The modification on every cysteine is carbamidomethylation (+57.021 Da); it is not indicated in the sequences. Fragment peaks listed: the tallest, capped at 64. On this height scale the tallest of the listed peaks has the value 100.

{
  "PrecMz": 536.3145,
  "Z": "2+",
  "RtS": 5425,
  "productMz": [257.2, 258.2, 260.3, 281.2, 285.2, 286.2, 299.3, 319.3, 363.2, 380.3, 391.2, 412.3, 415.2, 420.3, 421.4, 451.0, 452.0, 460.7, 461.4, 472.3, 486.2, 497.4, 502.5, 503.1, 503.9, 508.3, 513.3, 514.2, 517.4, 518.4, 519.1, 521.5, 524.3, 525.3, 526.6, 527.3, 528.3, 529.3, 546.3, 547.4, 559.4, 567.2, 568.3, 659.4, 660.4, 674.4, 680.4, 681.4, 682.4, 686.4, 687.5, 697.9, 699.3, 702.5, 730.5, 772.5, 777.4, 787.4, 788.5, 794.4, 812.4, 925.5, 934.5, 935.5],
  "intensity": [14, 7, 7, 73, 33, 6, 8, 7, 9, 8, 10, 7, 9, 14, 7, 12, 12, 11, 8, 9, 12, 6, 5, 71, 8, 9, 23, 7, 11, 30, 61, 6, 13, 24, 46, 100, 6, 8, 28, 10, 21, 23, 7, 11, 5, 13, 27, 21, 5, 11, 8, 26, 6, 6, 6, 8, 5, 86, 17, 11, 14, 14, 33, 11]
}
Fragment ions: y2 260.3 | y5 559.4 | y6 674.4 | y7 787.4 | y8 934.5 | b2 285.2 | b4 513.3 | b6 699.3 | b7 812.4 | b8 925.5 | b3-H2O 380.3 | b7-H2O 794.4 | a2 or b4(2+) 257.2 | parent-H2O(2+) 527.3 | b4 13C 514.2 | y7 13C 788.5 | y8 13C 935.5
Proposed peptide: HFLDVSIIK (99%)
Modified residues: none
Calculated mass: 1070.6124 Da
Mass error: +1.9 ppm
Explained intensity: 36%
Bond coverage: 7 of 8
Observed mass: 1070.614 Da
Stretches of unproven order: V5-S6

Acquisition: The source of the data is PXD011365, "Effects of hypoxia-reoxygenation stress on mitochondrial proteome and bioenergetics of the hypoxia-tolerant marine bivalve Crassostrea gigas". Organism(s): Magallana gigas. Protease: trypsin. The experiment used CID for fragmentation. Expect fragment mass errors of up to 0.5 m/z.